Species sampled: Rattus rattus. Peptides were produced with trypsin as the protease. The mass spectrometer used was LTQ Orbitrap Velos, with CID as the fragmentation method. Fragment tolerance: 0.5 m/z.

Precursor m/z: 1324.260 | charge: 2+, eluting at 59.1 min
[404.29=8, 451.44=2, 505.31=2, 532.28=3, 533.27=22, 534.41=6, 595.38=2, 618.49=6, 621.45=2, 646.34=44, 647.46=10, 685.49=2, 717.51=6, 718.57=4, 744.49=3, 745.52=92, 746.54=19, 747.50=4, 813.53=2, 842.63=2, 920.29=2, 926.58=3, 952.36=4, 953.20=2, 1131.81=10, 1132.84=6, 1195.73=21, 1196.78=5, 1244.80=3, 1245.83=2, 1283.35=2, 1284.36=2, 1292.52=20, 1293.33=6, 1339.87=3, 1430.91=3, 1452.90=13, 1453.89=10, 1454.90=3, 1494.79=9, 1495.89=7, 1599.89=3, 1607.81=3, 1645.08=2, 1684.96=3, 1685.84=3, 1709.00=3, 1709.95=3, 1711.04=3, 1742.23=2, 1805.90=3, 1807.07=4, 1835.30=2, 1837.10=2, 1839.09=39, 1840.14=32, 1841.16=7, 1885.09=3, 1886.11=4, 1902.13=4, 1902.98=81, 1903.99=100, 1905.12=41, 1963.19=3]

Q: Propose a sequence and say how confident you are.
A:
  [+304.2054]-VELVPPTLGEIPTAIQSM[+15.9949]K[+304.2054] - firm, 99%

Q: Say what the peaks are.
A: {"1903.99": "y15 M+1", "745.52": "b4", "1902.98": "y15", "646.34": "b3", "533.27": "b2", "1195.73": "y8", "746.54": "b4 M+1", "1452.90": "b11", "1453.89": "b11 M+1", "647.46": "b3 M+1", "1494.79": "y11", "404.29": "b1", "1495.89": "y11 M+1", "717.51": "a4", "618.49": "a3", "534.41": "b2 M+1", "1196.78": "y8 M+1", "1886.11": "y15-NH3", "1709.00": "y13", "1885.09": "y15-H2O", "1805.90": "y14", "1963.19": "b16", "926.58": "y5", "1709.95": "y13 M+1", "1339.87": "b10", "1607.81": "y12", "1835.30": "b15", "813.53": "y4", "451.44": "y1", "842.63": "b5", "685.49": "y3", "505.31": "a2"}

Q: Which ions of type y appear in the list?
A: y1, y3, y4, y5, y8, y11, y12, y13, y14 and y15.

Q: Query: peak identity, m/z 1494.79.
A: What appears at m/z 1494.79 is y11, namely the last 11 residues (GEIPTAIQSMK), charge 1+.

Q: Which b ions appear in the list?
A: b1, b2, b3, b4, b5, b10, b11, b15 and b16.

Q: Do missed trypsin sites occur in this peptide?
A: Zero.